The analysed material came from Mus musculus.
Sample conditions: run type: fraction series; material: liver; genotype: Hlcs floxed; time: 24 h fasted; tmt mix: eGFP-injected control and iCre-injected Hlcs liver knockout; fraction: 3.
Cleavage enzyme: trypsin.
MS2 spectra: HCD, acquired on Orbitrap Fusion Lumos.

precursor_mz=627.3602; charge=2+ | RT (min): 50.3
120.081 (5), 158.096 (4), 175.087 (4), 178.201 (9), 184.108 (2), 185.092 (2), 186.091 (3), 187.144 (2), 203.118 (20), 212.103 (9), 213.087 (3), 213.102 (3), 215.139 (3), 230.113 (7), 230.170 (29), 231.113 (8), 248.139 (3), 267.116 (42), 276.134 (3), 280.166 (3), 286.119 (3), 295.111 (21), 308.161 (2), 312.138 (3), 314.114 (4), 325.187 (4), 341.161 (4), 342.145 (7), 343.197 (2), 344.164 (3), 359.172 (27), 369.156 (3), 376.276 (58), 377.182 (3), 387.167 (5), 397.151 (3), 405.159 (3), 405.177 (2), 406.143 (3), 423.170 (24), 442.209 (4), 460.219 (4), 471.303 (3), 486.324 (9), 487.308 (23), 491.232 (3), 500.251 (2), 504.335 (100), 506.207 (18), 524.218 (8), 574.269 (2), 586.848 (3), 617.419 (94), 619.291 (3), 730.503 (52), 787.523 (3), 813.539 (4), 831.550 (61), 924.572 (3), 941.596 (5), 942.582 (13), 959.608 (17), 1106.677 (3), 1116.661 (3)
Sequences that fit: {"M(+15.99)FQTLIQK(+229.16)": "99%"}
Mods: oxidation on M1 and a TMT 6/10/11-plex tag on K8 | Precursor error: +0.5 ppm | Neutral mass: 1252.706 Da
Annotated peaks:
376.276 → y1+
504.335 → y2+
617.419 → y3+
730.503 → y4+
831.550 → y5+
959.608 → y6+
1106.677 → y7+
295.111 → b2+
423.170 → b3+
524.218 → b4+
486.324 → y2-H2O+
487.308 → y2-NH3+
813.539 → y5-H2O+
941.596 → y6-H2O+
942.582 → y6-NH3+
471.303 → y6-H2O++
231.113 → b2-CH4SO+
359.172 → b3-CH4SO+
405.159 → b3-H2O+
406.143 → b3-NH3+
460.219 → b4-CH4SO+
506.207 → b4-H2O+
619.291 → b5-H2O+
267.116 → a2+
187.144 → int(TL-CO)
212.103 → int(QT-H2O)
215.139 → int(TL)
230.113 → int(QT)
248.139 → int(FQ-CO)
276.134 → int(FQ)
325.187 → int(QTL-H2O)
343.197 → int(QTL)
377.182 → int(FQT)
120.081 → Imm-F
230.170 → cleaved tag